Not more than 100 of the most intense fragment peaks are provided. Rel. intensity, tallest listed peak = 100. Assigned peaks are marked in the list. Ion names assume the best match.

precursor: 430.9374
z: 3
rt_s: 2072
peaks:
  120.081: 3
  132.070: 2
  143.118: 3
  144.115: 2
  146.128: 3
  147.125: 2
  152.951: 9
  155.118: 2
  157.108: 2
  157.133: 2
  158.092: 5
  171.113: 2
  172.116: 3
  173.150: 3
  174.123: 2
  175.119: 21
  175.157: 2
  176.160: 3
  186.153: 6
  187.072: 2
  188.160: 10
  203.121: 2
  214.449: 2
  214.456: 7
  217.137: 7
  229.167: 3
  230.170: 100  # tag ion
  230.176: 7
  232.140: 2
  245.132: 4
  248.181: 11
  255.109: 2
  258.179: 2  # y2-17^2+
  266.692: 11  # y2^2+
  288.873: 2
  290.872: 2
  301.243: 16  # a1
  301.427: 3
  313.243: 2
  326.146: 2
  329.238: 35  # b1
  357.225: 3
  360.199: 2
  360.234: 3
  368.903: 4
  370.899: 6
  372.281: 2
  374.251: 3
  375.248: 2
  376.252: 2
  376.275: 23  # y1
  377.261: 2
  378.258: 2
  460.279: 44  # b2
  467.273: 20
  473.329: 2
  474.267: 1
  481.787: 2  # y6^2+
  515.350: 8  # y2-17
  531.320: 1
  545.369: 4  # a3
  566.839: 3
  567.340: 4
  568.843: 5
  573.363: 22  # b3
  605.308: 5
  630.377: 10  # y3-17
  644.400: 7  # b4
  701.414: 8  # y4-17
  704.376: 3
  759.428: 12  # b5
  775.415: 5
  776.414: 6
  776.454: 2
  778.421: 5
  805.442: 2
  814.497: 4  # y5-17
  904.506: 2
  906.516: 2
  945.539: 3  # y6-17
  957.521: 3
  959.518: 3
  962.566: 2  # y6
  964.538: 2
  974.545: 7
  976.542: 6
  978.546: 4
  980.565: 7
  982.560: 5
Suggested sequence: (tmt)-VMLADRK(tmt) 0.98
Modified residues: a TMT 6/10/11-plex tag on the N-terminus and a TMT 6/10/11-plex tag on K7 | Elemental formula: C51[13C]8H105N13[15N]2O14S | Calculated monoisotopic mass: 1289.7895 Da | Mass error: +0.7 ppm | Bonds covered: 6 of 6 | Organism: Mus musculus

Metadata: Organism: Mus musculus. Hippocampus extracted with RIPA; insoluble pellet in 8 M urea/2% SDS, in-gel digestion, TMT labeling, basic pH RP-HPLC into 80 fractions, 2.5 h C18 nanoLC gradient, Q Exactive HF data-dependent MS/MS. Sample conditions: run type: fraction series; material: hippocampus; time: 12 months of age; extract: RIPA-insoluble fraction (8 M urea, 2% SDS); tmt mix: wild type and N40K transgenic; fraction: 25. For digestion, trypsin was used. Mass spectrometer: Q Exactive HF. Fragmentation method: HCD.